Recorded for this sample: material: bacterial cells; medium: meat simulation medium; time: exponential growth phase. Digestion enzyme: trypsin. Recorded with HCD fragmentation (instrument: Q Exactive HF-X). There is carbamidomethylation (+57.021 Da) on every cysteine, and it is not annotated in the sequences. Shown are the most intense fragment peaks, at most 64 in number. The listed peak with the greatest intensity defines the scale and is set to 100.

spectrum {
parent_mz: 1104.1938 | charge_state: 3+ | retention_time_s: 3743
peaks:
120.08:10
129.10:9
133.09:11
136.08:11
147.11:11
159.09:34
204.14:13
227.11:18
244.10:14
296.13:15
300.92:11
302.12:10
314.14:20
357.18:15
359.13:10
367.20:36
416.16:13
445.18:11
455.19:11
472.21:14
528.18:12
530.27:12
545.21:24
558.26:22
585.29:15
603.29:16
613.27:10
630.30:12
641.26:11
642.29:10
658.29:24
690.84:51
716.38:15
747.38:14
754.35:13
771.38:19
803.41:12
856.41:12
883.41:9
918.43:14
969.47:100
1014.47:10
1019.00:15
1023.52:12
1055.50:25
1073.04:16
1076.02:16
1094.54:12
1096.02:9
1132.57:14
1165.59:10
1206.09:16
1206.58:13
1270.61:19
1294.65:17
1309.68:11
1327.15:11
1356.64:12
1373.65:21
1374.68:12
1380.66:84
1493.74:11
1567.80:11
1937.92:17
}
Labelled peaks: {"129.10": "y1-H2O", "136.08": "Imm-Y", "147.11": "y1", "159.09": "Imm-W", "204.14": "y2", "227.11": "internal PE", "244.10": "internal NE", "296.13": "internal PES-H2O", "302.12": "b2", "314.14": "internal PES", "357.18": "internal NEL", "359.13": "internal DNE", "367.20": "y3", "416.16": "b3", "445.18": "internal PESM", "472.21": "internal DNEL", "528.18": "b4-NH3", "545.21": "b4", "558.26": "internal PESML", "641.26": "b5-NH3", "658.29": "b5", "690.84": "y12^2", "747.38": "y13^2", "754.35": "b6-NH3", "771.38": "b6", "803.41": "y7", "856.41": "y15^2", "918.43": "y8", "969.47": "y17^2", "1019.00": "y18^2", "1055.50": "y9", "1076.02": "y19^2", "1132.57": "y20^2", "1206.09": "y21^2", "1270.61": "y22^2", "1327.15": "y23^2", "1356.64": "b11-NH3", "1373.65": "b11", "1374.68": "y24-H2O^2", "1380.66": "y12", "1493.74": "y13", "1937.92": "y17"}
Sequences that fit:
- WDNELLEM[Oxidation]LNVPESMLPEVHDSSYVYGK (99%)
Chemical formula: C147H220N34O49S2 | Theoretical neutral mass: 3309.5210 Da | Precursor mass error: +11.6 ppm | Share of listed intensity explained: 76% | Bond coverage: 19 of 27 | Taxon: Brochothrix thermosphacta | Measured neutral mass: 3309.560 Da | Order taken from the database: W1-D2, P12-E13, S14-M15, P17-V19, S22-V25